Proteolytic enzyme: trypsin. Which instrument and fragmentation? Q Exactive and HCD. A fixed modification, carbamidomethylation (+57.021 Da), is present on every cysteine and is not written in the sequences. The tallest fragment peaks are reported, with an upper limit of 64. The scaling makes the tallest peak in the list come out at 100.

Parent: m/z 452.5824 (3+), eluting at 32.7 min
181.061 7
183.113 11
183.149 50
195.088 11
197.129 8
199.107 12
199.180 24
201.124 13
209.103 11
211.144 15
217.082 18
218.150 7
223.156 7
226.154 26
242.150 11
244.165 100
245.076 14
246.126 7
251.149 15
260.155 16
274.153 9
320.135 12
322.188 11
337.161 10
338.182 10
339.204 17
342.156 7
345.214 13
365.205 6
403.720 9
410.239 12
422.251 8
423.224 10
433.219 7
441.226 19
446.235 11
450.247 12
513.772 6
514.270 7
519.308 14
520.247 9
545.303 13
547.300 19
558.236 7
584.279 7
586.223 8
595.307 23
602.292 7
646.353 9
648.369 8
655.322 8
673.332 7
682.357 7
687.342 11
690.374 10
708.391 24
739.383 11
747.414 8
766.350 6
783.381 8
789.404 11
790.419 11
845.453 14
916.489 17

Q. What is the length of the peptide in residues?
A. It has 12 residues.

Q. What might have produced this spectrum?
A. TPIQAHLSYTPK - 99%

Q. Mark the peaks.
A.
y_2 244.165
y_2-H2O 226.154
y_6 708.391
y_5 595.307
int PIQAH 547.300
int PIQ 339.204
y_8 916.489
y_7 845.453
y_3 345.214
int IQAH 450.247
b_2 199.107
int PIQA 410.239
int AHL 322.188
y_7++ 423.224
int HLS 338.182
int QAH 337.161
y_6-H2O 690.374
y_9-H2O++ M+1 514.270
y_4-NH3++ 246.126
y_9-H2O++ 513.772

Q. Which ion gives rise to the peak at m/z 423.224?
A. m/z 423.224 corresponds to y_7++, i.e. the last 7 residues (HLSYTPK), charge 2+.

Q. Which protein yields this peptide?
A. Uncharacterized protein (LMXM_30_1000, E9B1P7), residues 94 to 105.